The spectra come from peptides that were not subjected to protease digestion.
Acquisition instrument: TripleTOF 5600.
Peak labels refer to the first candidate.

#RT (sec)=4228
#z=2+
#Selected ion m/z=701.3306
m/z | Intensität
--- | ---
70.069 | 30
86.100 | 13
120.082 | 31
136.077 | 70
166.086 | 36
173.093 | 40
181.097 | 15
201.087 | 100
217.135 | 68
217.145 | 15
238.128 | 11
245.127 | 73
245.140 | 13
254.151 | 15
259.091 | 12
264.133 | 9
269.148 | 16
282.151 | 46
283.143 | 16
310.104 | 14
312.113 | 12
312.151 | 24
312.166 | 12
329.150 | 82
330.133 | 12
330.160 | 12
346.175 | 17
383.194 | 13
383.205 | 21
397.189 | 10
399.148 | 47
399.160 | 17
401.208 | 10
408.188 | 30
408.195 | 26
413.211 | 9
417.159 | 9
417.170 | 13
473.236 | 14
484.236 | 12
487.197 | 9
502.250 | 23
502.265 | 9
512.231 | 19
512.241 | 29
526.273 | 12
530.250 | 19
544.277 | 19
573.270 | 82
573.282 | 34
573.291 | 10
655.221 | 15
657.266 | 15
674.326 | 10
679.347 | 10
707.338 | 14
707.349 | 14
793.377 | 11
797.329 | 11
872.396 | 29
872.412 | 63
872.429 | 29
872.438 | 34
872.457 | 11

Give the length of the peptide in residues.
A total of 12 residues.

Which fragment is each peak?
F immonium (120.082) | Y immonium (136.077) | y1 (166.086) | a2 (173.093) | b2 (201.087) | internal-PF-CO (217.135) | internal-PF (245.127) | internal-EE (259.091) | b3-H2O (312.113) | y2 (329.150) | b3 (330.133) | internal-TPF (346.175) | b4-H2O (399.148) | internal-PFY (408.195) | b4 (417.159) | a5 (502.250) | b5-H2O (512.231) | b5 (530.250) | internal-PTTPF (544.277) | y4 (573.270) | y5 (674.326) | internal-PTTPFY (707.338) | y7 (872.412)

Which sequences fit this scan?
AEESLPTTPFYF
How sure: 0.99

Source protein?
WD repeat-containing protein 75 (WDR75, Q8IWA0), residues 686 to 697.